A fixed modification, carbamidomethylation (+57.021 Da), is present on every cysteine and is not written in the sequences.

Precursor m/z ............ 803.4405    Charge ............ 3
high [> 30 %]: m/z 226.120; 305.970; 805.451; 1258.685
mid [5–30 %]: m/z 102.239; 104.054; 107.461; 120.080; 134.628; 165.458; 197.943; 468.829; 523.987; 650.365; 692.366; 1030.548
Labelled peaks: 650.365 = y5+ | 692.366 = b6+ | 805.451 = b7+ +L | 1030.548 = b9+ +PQ | 1258.685 = b11+ +ID | 120.080 = immonium F
Top candidate: RTFSTVLPQIDTTGQLFVQTR
Probability: 0.90
Chemical formula: C107H174N30O33; Calculated mass: 2407.2860 Da; Precursor mass error: +5.7 ppm; Explained intensity: 52%; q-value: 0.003; Protein: Acyl-CoA dehydrogenase family member 11 (ACAD11, Q709F0); Residues: 357-377; Neutral mass: 2407.300 Da

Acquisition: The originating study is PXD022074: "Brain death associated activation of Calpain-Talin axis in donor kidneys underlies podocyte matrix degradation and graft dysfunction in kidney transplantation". Organism(s): Homo sapiens. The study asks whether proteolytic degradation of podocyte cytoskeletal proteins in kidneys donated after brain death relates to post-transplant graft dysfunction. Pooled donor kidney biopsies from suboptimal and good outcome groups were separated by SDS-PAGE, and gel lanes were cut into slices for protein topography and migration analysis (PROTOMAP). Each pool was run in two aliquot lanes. Conditions of this sample: run type: fraction series; material: kidney cortex biopsy, pooled; fraction: gel slice 09. Digestion was done with trypsin. Instrument for these spectra: Q Exactive HF.